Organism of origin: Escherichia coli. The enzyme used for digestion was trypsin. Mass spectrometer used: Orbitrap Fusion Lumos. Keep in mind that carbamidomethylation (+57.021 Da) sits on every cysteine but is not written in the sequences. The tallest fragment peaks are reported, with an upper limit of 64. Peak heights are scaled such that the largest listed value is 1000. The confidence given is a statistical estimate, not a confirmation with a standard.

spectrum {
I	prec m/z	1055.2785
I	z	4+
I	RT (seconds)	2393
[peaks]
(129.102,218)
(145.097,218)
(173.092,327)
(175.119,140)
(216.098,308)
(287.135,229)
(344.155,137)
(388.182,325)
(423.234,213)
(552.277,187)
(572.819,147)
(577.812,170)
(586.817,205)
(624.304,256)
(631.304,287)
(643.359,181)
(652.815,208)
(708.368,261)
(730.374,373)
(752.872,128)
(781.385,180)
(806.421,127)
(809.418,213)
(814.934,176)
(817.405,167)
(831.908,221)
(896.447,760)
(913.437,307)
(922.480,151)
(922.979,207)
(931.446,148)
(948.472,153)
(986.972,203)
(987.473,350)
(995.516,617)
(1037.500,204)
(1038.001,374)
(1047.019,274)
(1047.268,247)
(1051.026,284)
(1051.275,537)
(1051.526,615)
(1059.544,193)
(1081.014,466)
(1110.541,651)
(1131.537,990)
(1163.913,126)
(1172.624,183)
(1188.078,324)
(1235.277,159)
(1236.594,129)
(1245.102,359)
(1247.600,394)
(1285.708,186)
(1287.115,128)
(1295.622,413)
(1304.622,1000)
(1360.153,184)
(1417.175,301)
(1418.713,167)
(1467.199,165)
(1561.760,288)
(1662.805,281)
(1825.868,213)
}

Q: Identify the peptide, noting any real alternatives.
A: TANTKDVSNKILTNQTNLTSTFYTGSIGHDVSTGVEFTR (confidence 0.99)

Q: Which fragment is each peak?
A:
- 175.119: y1
- 423.234: y3
- 552.277: y4
- 708.368: y6
- 809.418: y7
- 896.447: y8
- 995.516: y9
- 1110.541: y10
- 1247.600: y11
- 624.304: y11^2
- 1304.622: y12
- 652.815: y12^2
- 752.872: y14^2
- 1561.760: y15
- 781.385: y15^2
- 1662.805: y16
- 831.908: y16^2
- 1825.868: y17
- 913.437: y17^2
- 986.972: y18^2
- 1037.500: y19^2
- 1081.014: y20^2
- 1131.537: y21^2
- 1188.078: y22^2
- 1245.102: y23^2
- 1295.622: y24^2
- 1467.199: y27^2
- 173.092: b2
- 287.135: b3
- 388.182: b4
- 631.304: b6
- 730.374: b7
- 817.405: b8
- 931.446: b9
- 1059.544: b10
- 1172.624: b11
- 586.817: b11^2
- 1285.708: b12
- 643.359: b12^2
- 814.934: b15^2
- 922.480: b17^2
- 1236.594: y23-NH3^2
- 1287.115: y24-NH3^2
- 577.812: b11-H2O^2
- 806.421: b15-NH3^2
- 145.097: a2
- 1051.026: precursor-NH3^4
- 216.098: int NT
- 344.155: int TNQ
- 922.979: b17^2+i
- 987.473: y18^2+i
- 1038.001: y19^2+i
- 1051.275: precursor-NH3^4+i
- 1051.526: precursor-NH3^4+2i

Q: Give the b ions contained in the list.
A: b2, b3, b4, b6, b7, b8, b9, b10, b11, b12, b15 and b17.

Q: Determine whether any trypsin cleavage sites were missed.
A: Cleavage was missed after K5 and K10, for a total of 2.

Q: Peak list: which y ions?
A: y1, y3, y4, y6, y7, y8, y9, y10, y11, y12, y14, y15, y16, y17, y18, y19, y20, y21, y22, y23, y24 and y27.

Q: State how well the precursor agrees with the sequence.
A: Error in ppm: -0.7 (calculated m/z 1055.2792).